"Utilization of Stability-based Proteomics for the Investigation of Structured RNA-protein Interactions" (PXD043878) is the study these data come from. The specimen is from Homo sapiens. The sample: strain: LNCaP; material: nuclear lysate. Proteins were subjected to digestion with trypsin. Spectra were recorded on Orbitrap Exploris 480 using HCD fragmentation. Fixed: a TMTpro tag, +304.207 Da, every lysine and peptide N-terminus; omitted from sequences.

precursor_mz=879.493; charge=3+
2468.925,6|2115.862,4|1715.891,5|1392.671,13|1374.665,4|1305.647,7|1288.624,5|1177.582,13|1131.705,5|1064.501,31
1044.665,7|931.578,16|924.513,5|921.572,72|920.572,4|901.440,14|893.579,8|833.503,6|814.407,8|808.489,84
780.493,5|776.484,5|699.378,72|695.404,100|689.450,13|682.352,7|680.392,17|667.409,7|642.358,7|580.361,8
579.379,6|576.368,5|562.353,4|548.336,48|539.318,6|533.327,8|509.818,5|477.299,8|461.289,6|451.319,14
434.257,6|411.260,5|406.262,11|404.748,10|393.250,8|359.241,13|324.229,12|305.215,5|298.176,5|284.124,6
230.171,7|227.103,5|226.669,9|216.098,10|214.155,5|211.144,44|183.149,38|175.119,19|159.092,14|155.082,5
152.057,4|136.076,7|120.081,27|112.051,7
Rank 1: TAAFLLPILSQIYSDGPGEALR [0.99]
Matched intensity: 77%; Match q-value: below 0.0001; From protein: ATP-dependent RNA helicase DDX3X (DDX3X, O00571); Residues: 231-252; Taxon: Homo sapiens; Neutral mass: 2635.457 Da
Ions assigned: y1 (175.12) | y3 (359.24) | y6 (642.36) | y7 (699.38) | y8 (814.41) | y9 (901.44) | y10 (1064.50) | y11 (1177.58) | y12 (1305.65) | y13 (1392.67) | y16 (1715.89) | b1 (406.26) | b2 (477.30) | b3 (548.34) | b4 (695.40) | b5 (808.49) | b6 (921.57) | b8 (1131.71) | y7-NH3 (682.35) | y12-NH3 (1288.62) | y13-H2O (1374.67) | a4 (667.41) | a5 (780.49) | a6 (893.58) | int. GP (155.08) | int. LP-CO (183.15) | int. LP (211.14) | int. SQ (216.10) | int. PGE (284.12) | int. LLP (324.23) | int. PILS (411.26) | int. PILSQ (539.32) | F immonium (120.08) | Y immonium (136.08) | whole tag (305.22)